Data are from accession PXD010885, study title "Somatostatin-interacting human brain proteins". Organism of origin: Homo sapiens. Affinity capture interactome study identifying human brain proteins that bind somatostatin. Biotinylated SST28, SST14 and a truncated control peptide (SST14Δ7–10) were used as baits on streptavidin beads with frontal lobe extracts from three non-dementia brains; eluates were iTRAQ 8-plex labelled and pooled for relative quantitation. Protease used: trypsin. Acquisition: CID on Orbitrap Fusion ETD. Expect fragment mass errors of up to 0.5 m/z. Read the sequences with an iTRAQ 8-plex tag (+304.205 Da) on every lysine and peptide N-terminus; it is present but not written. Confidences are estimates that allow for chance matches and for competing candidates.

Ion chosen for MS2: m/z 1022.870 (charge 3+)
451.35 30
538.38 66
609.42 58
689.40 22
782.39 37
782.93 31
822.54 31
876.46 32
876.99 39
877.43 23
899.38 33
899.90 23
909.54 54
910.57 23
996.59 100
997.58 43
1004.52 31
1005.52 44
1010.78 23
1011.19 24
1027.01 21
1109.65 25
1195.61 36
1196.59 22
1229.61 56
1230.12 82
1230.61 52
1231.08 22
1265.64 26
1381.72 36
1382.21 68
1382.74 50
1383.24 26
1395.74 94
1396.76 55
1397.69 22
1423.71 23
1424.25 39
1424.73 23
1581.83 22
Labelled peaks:
y1 451.35
y2 538.38
y3 609.42
y5 822.54
y6 909.54
y7 996.59
y8 1109.65
b9 1195.61
b11 1395.74
b13 1581.83
b22^2+ 1229.61
b13-H2O^2+ 782.39
b15-H2O^2+ 876.46
b18-H2O^2+ 1027.01
y6 iso1 910.57
y7 iso1 997.58
b9 iso1 1196.59
b11 iso1 1396.76
Proposed peptide: MSGDLSSNVTVSVTSSTISSNVASK, 0.90
Mods: only the fixed ones
Formula: C113[13C]14H220N34[15N]2O48S
Monoisotopic mass: 3065.6012 Da
Bonds covered: 10 of 24
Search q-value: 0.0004
From protein: Keratin, type II cytoskeletal 2 epidermal (KRT2, P35908)
Measured neutral mass: 3065.588 Da
Stretches of unproven order: M1-V9, T10-V11, S12-V13, T14-T17, N21-V22